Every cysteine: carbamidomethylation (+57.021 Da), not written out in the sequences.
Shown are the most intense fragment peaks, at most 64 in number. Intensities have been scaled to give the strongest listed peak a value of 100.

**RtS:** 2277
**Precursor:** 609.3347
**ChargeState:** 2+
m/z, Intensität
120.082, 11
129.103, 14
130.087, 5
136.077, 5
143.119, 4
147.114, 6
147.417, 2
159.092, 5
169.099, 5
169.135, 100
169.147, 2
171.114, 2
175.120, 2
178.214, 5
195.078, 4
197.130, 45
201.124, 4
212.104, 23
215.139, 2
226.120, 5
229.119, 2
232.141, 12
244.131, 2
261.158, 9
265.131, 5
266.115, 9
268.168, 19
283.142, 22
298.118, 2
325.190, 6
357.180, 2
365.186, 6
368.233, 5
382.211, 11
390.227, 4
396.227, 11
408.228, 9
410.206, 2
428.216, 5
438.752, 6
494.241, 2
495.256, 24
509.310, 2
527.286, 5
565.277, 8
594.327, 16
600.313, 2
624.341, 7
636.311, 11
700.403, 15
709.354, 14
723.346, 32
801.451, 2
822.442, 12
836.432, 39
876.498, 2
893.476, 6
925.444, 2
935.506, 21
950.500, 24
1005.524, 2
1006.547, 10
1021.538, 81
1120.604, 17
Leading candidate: PVAGALDVSFNK (prob. 0.99)
Precursor error: +7.9 ppm
Explained intensity: 61%
Cleavages seen: 11 of 11
Ion assignments:
- 120.082: immonium F
- 129.103: y1-H2O+
- 130.087: y1-NH3+
- 143.119: int(VA-CO)
- 147.114: y1+
- 169.135: a2+
- 171.114: int(VA)
- 197.130: b2+
- 201.124: int(LD-CO)
- 229.119: int(LD)
- 244.131: y2-NH3+
- 261.158: y2+
- 268.168: b3+
- 325.190: b4+
- 357.180: int(GALD)
- 368.233: a5+
- 396.227: b5+
- 408.228: y3+
- 495.256: y4+
- 509.310: b6+
- 594.327: y5+
- 624.341: b7+
- 709.354: y6+
- 822.442: y7+
- 893.476: y8+
- 950.500: y9+
- 1021.538: y10+
- 1120.604: y11+

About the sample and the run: Experimental condition: run type: standard; material: synthetic tryptic peptide pool. Fragmentation: HCD; instrument: Orbitrap Fusion ETD. No biological sample was used; the peptides were synthesised.